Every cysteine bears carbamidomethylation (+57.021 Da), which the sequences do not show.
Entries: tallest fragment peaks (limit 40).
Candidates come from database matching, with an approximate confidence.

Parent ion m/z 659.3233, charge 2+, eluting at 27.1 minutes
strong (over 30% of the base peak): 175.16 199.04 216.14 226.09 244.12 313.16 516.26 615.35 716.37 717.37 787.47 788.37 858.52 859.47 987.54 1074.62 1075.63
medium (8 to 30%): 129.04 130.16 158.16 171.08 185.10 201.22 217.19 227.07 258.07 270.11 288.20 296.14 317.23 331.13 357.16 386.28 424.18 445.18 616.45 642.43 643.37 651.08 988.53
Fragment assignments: 175.16 is y1 | 317.23 is y3 | 445.18 is y4 | 516.26 is y5 | 615.35 is y6 | 716.37 is y7 | 787.47 is y8 | 858.52 is y9 | 987.54 is y10 | 1074.62 is y11 | 244.12 is b2 | 331.13 is b3 | 158.16 is y1-NH3 | 226.09 is b2-H2O | 313.16 is b3-H2O | 216.14 is a2 | 616.45 is y6 isotope | 717.37 is y7 isotope | 788.37 is y8 isotope | 859.47 is y9 isotope | 988.53 is y10 isotope
Leading candidate: NESEAATVAQAAR
Estimated confidence: high
Mods: none
Elemental formula: C52H88N18O22
Precursor error: -0.0 ppm
Matched intensity: 70%
Source protein: D-oliose 4-ketoreductase (MSMEG_4652, A0R177)
Observed mass: 1316.632 Da

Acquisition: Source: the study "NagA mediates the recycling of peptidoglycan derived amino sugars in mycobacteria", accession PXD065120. Sample: Mycolicibacterium smegmatis. Digest: trypsin. The spectra were recorded on Orbitrap Fusion. MS2 resolution: low (0.5 m/z tolerance).